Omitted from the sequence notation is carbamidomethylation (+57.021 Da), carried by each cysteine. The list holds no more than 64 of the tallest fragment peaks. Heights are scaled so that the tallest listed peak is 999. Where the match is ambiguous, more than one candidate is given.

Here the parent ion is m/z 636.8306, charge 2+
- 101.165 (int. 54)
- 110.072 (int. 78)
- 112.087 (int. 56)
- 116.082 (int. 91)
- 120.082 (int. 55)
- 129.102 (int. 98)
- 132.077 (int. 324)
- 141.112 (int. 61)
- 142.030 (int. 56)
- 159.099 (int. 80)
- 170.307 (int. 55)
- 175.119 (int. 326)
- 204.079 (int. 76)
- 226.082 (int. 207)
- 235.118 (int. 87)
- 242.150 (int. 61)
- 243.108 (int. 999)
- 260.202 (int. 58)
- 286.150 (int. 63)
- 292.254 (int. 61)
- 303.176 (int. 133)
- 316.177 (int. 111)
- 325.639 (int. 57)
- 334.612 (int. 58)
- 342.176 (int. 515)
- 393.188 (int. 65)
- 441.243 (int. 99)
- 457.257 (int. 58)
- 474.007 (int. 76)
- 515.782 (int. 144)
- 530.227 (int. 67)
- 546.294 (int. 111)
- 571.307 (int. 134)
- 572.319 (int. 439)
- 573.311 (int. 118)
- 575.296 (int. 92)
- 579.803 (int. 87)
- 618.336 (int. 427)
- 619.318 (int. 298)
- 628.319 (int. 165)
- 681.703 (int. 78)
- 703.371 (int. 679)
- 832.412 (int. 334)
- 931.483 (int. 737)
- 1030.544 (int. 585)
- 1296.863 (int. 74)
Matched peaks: {"y1": 175.119, "y6": 703.371, "y7": 832.412, "y8": 931.483, "y9": 1030.544, "y9 2+": 515.782, "y10 2+": 579.803, "b2": 243.108, "b3": 342.176, "b4": 441.243, "y2-H2O": 286.150, "b2-NH3": 226.082, "parent-NH3 2+": 628.319, "immonium R-NH3": 112.087}
Best match: NQVVEPSKSER, near certain, 99%
Mods: none
Chemical formula: C52H89N17O20
Precursor error: -0.3 ppm
Share of listed intensity explained: 58%
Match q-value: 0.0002
Precursor neutral mass: 1271.647 Da

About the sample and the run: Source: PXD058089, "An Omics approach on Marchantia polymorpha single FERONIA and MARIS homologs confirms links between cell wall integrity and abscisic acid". This one is from Marchantia polymorpha. The protease used was trypsin. Run on Q Exactive Plus, fragmented with HCD.